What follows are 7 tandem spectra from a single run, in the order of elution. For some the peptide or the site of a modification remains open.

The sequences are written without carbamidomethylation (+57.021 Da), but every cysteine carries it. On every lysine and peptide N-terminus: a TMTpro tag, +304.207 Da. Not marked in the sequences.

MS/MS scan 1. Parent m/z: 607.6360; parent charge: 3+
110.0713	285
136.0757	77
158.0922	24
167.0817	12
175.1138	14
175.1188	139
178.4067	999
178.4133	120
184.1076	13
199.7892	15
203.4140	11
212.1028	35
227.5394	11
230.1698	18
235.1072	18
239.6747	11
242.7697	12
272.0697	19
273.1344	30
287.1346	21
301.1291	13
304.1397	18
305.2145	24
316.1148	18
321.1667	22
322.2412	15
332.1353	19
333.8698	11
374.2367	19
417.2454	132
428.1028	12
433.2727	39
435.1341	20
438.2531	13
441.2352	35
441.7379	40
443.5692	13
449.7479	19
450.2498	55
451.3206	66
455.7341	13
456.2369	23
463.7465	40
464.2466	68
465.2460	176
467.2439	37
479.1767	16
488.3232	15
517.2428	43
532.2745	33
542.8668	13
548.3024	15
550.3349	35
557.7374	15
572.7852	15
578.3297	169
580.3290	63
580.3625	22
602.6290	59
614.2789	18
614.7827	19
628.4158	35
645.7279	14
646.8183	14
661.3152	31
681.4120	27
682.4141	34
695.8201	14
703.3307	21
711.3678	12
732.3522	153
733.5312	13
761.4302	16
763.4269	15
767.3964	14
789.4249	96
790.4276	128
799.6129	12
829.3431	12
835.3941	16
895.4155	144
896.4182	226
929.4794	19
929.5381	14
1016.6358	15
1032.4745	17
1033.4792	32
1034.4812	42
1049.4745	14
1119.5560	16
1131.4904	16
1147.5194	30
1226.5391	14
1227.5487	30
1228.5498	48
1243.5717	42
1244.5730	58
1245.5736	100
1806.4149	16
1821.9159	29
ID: CIPNHYAEDLER
Conf.: near certain, 99%
Competing matches: none
Chemical formula: C72[13C]7H122N20[15N]2O25S
Theoretical neutral mass: 1819.8848 Da
Bond coverage: 9 of 11
Protein: Hypoxanthine-guanine phosphoribosyltransferase (HPRT1, P00492)
Residues: 23-34
Cleavage: one end was not made by the enzyme
Fragment assignments: y1 (175.1188), y3 (417.2454), y4 (532.2745), y5 (661.3152), y6 (732.3522), y7 (895.4155), y8 (1032.4745), y10 (1243.5717), b1 (465.2460), b2 (578.3297), b4 (789.4249), b5++ (463.7465), y1-NH3 (158.0922), y2-NH3 (287.1346), y10-NH3 (1226.5391), a2 (550.3349), a4 (761.4302), internal AED (316.1148), internal YAED (479.1767), H immonium (110.0713), Y immonium (136.0757), tag ion (305.2145), y10 iso1 (1244.5730)

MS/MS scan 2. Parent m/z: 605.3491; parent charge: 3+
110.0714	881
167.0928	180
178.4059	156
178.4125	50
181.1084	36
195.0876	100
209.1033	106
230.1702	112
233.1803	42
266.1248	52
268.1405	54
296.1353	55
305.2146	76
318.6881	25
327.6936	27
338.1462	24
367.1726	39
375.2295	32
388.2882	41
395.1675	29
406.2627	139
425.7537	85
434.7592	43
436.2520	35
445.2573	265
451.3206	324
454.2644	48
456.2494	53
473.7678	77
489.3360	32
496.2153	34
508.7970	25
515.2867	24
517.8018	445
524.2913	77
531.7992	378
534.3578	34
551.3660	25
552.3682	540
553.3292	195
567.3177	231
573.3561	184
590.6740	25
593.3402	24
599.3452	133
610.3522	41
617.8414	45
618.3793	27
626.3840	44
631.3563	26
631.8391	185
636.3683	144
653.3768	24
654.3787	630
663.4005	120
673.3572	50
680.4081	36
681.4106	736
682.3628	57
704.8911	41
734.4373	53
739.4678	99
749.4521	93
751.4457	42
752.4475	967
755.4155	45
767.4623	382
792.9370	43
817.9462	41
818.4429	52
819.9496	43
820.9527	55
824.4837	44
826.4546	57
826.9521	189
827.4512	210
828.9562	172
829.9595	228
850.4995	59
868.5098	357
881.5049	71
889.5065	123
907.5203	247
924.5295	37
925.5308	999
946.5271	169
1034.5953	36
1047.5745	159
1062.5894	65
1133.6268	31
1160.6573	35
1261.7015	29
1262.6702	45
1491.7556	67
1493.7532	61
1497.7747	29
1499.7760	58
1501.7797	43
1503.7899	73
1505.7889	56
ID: TFTITGHAETK
Conf.: near certain, 99%
Competing matches: none
Chemical formula: C69[13C]14H134N16[15N]4O24
Theoretical neutral mass: 1813.0231 Da
Bond coverage: 10 of 10
Protein: Transcription factor BTF3 (BTF3, P20290)
Residues: 131-141
Cleavage: one end was not made by the enzyme
Fragment assignments: y1 (451.3206), y2 (552.3682), y3 (681.4106), y4 (752.4475), y5 (889.5065), y5++ (445.2573), y6 (946.5271), y6++ (473.7678), y7 (1047.5745), y7++ (524.2913), y8 (1160.6573), y9 (1261.7015), y9++ (631.3563), y10++ (704.8911), b1 (406.2627), b2 (553.3292), b3 (654.3787), b4 (767.4623), b5 (868.5098), b6 (925.5308), b7 (1062.5894), b7++ (531.7992), b8 (1133.6268), b8++ (567.3177), b9 (1262.6702), b9++ (631.8391), b10++ (682.3628), y2-H2O (534.3578), y3-H2O (663.4005), y4-H2O (734.4373), y5-H2O++ (436.2520), y7-H2O++ (515.2867), b3-H2O (636.3683), b4-H2O (749.4521), b5-H2O (850.4995), b6-H2O (907.5203), b10-H2O++ (673.3572), a3 (626.3840), a4 (739.4678), a7 (1034.5953), p-H2O+++ (599.3452), internal GH-CO (167.0928), internal HA-CO (181.1084), internal GH (195.0876), internal HA (209.1033), internal GHA (266.1248), internal TGH (296.1353), internal HAE (338.1462), internal TGHA (367.1726), internal GHAE (395.1675), H immonium (110.0714), tag ion (305.2146)

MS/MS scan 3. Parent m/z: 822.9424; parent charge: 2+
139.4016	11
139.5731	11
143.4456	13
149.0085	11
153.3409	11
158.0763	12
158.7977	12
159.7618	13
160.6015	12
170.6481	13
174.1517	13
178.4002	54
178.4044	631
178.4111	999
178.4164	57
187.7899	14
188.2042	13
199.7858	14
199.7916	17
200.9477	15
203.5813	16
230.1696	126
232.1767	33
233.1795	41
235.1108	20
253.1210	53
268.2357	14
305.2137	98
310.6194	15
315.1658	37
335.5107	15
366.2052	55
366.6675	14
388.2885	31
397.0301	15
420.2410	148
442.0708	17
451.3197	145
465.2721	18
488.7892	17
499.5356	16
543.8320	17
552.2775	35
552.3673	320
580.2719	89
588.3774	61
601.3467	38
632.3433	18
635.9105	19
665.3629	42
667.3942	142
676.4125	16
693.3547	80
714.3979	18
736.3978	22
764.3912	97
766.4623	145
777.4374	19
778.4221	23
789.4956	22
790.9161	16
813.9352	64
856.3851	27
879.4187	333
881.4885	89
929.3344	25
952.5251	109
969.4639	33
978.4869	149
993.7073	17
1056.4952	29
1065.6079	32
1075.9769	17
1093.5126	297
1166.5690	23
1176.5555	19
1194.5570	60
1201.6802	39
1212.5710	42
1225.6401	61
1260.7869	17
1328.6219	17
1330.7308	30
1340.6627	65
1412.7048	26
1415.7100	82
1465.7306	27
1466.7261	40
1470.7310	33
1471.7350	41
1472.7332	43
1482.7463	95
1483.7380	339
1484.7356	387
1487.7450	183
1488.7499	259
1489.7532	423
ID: DCLADVDTK
Conf.: near certain, 99%
Competing matches: none
Chemical formula: C57[13C]14H119N13[15N]4O24S
Theoretical neutral mass: 1643.8686 Da
Bond coverage: 8 of 8
Fragment assignments: y1 (451.3197), y2 (552.3673), y3 (667.3942), y4 (766.4623), y5 (881.4885), y6 (952.5251), y7 (1065.6079), y8 (1225.6401), b1 (420.2410), b2 (580.2719), b3 (693.3547), b4 (764.3912), b5 (879.4187), b6 (978.4869), b7 (1093.5126), b8 (1194.5570), b8-H2O (1176.5555), a2 (552.2775), a3 (665.3629), a4 (736.3978), a8 (1166.5690), p-H2O++ (813.9352), tag ion (305.2137)

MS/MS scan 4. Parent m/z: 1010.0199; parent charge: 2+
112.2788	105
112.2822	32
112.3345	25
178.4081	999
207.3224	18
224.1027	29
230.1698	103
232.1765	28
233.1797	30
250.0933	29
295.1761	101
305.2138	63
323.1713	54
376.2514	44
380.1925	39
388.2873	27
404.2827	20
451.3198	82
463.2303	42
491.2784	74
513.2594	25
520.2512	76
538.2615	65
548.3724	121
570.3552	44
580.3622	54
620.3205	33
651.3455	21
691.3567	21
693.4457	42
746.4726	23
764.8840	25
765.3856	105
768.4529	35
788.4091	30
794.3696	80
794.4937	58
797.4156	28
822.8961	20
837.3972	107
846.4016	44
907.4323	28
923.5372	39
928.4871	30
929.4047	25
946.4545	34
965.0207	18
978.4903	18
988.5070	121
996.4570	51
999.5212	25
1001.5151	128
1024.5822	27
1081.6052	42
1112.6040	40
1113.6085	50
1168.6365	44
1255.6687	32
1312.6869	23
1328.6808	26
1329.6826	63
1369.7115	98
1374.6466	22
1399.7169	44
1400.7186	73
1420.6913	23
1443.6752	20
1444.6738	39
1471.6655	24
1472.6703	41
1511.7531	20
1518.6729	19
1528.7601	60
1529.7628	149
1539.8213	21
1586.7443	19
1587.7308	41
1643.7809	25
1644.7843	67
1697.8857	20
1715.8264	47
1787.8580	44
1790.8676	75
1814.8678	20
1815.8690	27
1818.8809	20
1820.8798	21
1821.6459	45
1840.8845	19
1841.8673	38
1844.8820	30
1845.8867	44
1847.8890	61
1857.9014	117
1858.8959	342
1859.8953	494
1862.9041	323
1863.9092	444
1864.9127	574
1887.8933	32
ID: unidentified

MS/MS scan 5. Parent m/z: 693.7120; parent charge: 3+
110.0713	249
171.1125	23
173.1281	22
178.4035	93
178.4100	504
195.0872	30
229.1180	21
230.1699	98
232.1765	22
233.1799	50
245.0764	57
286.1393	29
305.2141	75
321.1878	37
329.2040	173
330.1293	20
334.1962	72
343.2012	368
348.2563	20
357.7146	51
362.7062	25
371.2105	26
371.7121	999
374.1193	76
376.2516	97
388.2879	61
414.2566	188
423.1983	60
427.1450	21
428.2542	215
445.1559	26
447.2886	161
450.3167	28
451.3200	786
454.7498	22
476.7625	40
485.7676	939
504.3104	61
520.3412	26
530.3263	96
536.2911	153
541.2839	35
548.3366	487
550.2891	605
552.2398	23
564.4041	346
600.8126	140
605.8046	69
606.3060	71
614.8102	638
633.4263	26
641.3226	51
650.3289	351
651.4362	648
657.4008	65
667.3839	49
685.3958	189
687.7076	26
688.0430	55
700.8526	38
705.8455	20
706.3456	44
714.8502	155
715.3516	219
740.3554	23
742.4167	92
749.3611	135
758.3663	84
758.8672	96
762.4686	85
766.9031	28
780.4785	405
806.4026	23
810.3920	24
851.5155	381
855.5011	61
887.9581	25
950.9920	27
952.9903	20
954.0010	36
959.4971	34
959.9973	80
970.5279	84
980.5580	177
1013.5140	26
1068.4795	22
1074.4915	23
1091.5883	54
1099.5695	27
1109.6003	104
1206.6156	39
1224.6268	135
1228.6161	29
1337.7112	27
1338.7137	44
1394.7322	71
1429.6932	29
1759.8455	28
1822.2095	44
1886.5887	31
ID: AATHGLDEEAESLK
Conf.: near certain, 99%
Competing matches: none
Chemical formula: C77[13C]14H149N19[15N]4O31
Theoretical neutral mass: 2078.1141 Da
Bond coverage: 13 of 13
Protein: Coatomer subunit alpha (COPA, P53621)
Residues: 762-775
Cleavage: one end was not made by the enzyme
Fragment assignments: y1 (451.3200), y2 (564.4041), y3 (651.4362), y4 (780.4785), y5 (851.5155), y6 (980.5580), y7 (1109.6003), y8 (1224.6268), y9 (1337.7112), y10 (1394.7322), b1 (376.2516), b2 (447.2886), b3 (548.3366), b4 (685.3958), b4++ (343.2012), b5 (742.4167), b5++ (371.7121), b6 (855.5011), b6++ (428.2542), b7 (970.5279), b7++ (485.7676), b8 (1099.5695), b8++ (550.2891), b9 (1228.6161), b9++ (614.8102), b10++ (650.3289), b11++ (714.8502), b12++ (758.3663), y3-H2O (633.4263), y4-H2O (762.4686), y7-H2O (1091.5883), y8-H2O (1206.6156), b3-H2O (530.3263), b4-H2O (667.3839), b4-H2O++ (334.1962), b5-H2O++ (362.7062), b7-H2O++ (476.7625), b8-H2O++ (541.2839), b9-H2O++ (605.8046), b10-H2O++ (641.3226), b11-H2O++ (705.8455), b12-H2O++ (749.3611), a1 (348.2563), a3 (520.3412), a4 (657.4008), p-H2O+++ (687.7076), p-NH3+++ (688.0430), internal GL (171.1125), internal HG (195.0872), internal LD (229.1180), internal DE (245.0764), internal GLD (286.1393), internal EEA (330.1293), internal DEE (374.1193), internal HGLD (423.1983), internal DEEA (445.1559), H immonium (110.0713), tag ion (305.2141), b9-H2O++ iso1 (606.3060), b11++ iso1 (715.3516), b12++ iso1 (758.8672), y9 iso1 (1338.7137)

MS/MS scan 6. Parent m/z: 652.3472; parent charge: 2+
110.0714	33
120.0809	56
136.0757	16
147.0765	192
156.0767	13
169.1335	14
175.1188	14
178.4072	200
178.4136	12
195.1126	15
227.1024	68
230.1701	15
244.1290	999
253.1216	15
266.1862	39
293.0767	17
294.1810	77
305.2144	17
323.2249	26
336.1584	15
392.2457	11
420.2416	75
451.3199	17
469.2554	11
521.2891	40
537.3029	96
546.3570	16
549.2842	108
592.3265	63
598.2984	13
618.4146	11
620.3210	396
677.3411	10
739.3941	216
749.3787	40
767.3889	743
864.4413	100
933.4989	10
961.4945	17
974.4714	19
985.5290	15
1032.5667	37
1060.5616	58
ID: DEAFPPVPQ
Conf.: near certain, 99%
Competing matches: none
Chemical formula: C54[13C]7H91N11[15N]2O18
Theoretical neutral mass: 1302.6781 Da
Bond coverage: 8 of 8
Protein: Calpain-1 catalytic subunit (CAPN1, P07384)
Residues: 58-66
Cleavage: one end was not made by the enzyme
Fragment assignments: y1 (147.0765), y2 (244.1290), y5 (537.3029), b1 (420.2416), b2 (549.2842), b3 (620.3210), b4 (767.3889), b5 (864.4413), b6 (961.4945), b7 (1060.5616), y2-NH3 (227.1024), b4-H2O (749.3787), a1 (392.2457), a2 (521.2891), a3 (592.3265), a4 (739.3941), a6 (933.4989), a7 (1032.5667), internal PP (195.1126), internal PPV (294.1810), F immonium (120.0809), tag ion (305.2144)

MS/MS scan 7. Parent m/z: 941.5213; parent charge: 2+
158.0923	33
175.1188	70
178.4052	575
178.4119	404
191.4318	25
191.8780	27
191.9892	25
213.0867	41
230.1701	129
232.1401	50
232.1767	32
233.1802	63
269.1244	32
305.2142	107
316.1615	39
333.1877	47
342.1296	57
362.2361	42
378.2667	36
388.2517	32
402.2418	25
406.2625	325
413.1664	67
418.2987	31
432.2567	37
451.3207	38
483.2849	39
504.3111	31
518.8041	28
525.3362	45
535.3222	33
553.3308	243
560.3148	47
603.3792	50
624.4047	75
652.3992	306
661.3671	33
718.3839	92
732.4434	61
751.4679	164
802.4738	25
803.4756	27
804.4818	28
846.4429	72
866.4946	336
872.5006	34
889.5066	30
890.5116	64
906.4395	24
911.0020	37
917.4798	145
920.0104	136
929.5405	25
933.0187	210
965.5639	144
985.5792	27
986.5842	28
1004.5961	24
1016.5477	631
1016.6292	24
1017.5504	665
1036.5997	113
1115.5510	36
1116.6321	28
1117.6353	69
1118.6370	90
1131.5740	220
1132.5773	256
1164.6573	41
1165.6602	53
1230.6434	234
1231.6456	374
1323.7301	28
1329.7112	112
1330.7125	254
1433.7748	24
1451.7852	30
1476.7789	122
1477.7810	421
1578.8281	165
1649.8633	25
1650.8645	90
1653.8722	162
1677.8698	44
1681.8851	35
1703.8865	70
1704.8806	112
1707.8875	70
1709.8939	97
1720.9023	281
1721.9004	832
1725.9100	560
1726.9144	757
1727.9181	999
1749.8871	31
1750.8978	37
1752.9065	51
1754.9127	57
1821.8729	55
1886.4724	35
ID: TFVVDVAQGTQVTGR
Conf.: near certain, 99%
Competing matches: none
Chemical formula: C76[13C]7H137N21[15N]2O26
Theoretical neutral mass: 1881.0281 Da
Bond coverage: 14 of 14
Protein: Proliferation-associated protein 2G4 (PA2G4, Q9UQ80)
Residues: 124-138
Cleavage: one end was not made by the enzyme
Fragment assignments: y1 (175.1188), y2 (232.1401), y3 (333.1877), y4 (432.2567), y5 (560.3148), y6 (661.3671), y7 (718.3839), y8 (846.4429), y9 (917.4798), y10 (1016.5477), y11 (1131.5740), y12 (1230.6434), y13 (1329.7112), y14 (1476.7789), b1 (406.2625), b2 (553.3308), b3 (652.3992), b4 (751.4679), b5 (866.4946), b6 (965.5639), b7 (1036.5997), b8 (1164.6573), y1-NH3 (158.0923), y3-NH3 (316.1615), b2-H2O (535.3222), a1 (378.2667), a2 (525.3362), a3 (624.4047), tag ion (305.2142), y10 iso1 (1017.5504), y11 iso1 (1132.5773), b8 iso1 (1165.6602)

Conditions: organism=Homo sapiens. Experimental condition: strain: HCT116; material: cell lysate; extract: soluble fraction after 48-58 °C heat gradient; multiplexed treatments: water control, O-acetyl-ADP-ribose, ADP-ribose, nicotinamide, NAD, AMP (1 mM each). The proteins were cleaved with trypsin. MS2 spectra: HCD, acquired on Orbitrap Fusion Lumos.